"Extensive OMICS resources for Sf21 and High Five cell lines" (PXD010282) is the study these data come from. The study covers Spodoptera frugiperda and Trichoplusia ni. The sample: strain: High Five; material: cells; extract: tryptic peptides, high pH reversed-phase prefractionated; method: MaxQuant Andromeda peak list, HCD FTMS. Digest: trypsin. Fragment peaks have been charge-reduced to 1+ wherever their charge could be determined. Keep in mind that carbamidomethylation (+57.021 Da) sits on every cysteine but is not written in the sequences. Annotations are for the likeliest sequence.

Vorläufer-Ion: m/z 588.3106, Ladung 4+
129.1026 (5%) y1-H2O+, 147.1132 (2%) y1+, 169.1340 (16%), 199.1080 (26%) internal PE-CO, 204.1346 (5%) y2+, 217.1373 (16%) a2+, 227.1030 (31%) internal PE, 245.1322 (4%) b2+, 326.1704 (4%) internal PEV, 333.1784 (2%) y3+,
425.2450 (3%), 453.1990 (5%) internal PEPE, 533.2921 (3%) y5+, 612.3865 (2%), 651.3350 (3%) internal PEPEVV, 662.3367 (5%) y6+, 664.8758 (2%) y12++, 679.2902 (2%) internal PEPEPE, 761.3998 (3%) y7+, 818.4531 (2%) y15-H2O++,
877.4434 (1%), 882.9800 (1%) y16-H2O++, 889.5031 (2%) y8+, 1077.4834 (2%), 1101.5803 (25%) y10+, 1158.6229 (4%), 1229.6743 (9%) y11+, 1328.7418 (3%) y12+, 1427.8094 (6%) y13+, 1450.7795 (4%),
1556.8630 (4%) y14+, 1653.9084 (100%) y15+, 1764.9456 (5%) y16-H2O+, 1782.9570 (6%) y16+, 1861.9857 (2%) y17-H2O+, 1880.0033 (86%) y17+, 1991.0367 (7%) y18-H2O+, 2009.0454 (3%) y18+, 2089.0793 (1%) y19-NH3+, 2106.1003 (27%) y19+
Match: LMPEPEPEVVKPDKVESIEGK - high
Modifications: none; Elemental formula: C104H172N24O35S; Monoisotopic mass: 2349.2138 Da; Cleavages seen: 17 of 20; Protein: Large ribosomal subunit protein mL45 (LOC113502049, A0A7E5WFN2); Position in protein: 288-308; Protein's organism: Trichoplusia ni; Measured neutral mass: 2349.213 Da